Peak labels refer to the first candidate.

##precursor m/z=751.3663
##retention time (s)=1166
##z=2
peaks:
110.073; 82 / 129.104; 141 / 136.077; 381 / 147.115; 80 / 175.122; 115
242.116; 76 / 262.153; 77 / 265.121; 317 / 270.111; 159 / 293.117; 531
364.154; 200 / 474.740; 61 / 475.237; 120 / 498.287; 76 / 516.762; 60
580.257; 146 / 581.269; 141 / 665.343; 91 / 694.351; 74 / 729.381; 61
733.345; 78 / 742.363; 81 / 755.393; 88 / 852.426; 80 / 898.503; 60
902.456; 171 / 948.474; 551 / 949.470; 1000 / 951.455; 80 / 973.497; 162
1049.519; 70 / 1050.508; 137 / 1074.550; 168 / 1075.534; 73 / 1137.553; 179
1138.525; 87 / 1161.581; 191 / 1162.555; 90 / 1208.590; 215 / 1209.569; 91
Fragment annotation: 110.07 -> Imm-H; 175.12 -> y(1); 242.12 -> a(3); 262.15 -> y(2); 270.11 -> b(3); 498.29 -> y(4); 665.34 -> y(12)(2+); 742.36 -> precursor-H2O(2+); 755.39 -> y(6); 902.46 -> y(7); 973.50 -> y(8); 1074.55 -> y(9); 1161.58 -> y(10)
Plausible peptides:
1. DGPASTAFQEHVSR (prob. 0.99)
Formula: C63H96N20O23
Calculated mass: 1500.6957 Da
Share of listed intensity explained: 23%
Bonds covered: 10 of 13
Neutral mass: 1500.718 Da

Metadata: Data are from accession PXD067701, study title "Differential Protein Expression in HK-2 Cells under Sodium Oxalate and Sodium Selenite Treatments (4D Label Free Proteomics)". Species sampled: Homo sapiens. Sample conditions: strain: HK-2; material: cells. Digestion protease: trypsin. Instrument: Q Exactive (fragmentation by HCD).